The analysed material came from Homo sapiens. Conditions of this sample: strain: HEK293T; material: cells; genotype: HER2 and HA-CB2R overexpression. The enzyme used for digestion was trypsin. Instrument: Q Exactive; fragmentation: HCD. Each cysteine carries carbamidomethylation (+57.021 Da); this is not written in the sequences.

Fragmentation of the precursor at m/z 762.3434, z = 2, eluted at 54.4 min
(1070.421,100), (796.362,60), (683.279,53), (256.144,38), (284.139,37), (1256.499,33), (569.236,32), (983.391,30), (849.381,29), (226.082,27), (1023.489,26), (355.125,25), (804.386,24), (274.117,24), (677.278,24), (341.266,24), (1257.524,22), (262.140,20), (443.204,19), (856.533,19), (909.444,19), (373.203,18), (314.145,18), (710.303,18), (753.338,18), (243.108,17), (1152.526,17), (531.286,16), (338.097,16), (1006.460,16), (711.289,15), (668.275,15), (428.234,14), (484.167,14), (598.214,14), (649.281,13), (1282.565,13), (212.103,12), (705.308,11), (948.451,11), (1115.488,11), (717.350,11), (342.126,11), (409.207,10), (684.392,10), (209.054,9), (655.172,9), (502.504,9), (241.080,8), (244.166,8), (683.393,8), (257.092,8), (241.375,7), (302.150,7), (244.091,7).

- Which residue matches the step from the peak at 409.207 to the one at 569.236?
  The gap comes to 160.029. The residue that fits is cysteine (C) with carbamidomethylation, residue mass 160.031.

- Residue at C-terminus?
  That is lysine (K).

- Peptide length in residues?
  The peptide is 12 residues long.

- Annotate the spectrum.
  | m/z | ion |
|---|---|
| 226.082 | b_2-NH3 |
| 243.108 | b_2 |
| 262.140 | y_2 |
| 355.125 | b_3-NH3 |
| 409.207 | y_3 |
| 484.167 | b_4-NH3 |
| 569.236 | y_4 |
| 598.214 | b_5-NH3 |
| 683.279 | y_5 |
| 710.303 | b_6-H2O |
| 711.289 | b_6-NH3 |
| 753.338 | prec-H2O^2 |
| 796.362 | y_6 |
| 909.444 | y_7 |
| 1006.460 | y_8-NH3 |
| 1023.489 | y_8 |
| 1115.488 | b_9 |
| 1152.526 | y_9 |

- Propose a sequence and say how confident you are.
  QNEENILNCFDK
Conf.: 0.99

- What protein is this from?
  Pre-mRNA-processing factor 39 (PRPF39, Q86UA1), residues 544 to 555.

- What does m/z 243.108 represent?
  The peak at m/z 243.108 is assigned to b_2, which represents the first 2 residues (QN), charge 1+.

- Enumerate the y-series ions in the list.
  y2, y3, y4, y5, y6, y7, y8 and y9.

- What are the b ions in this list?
  b2 and b9.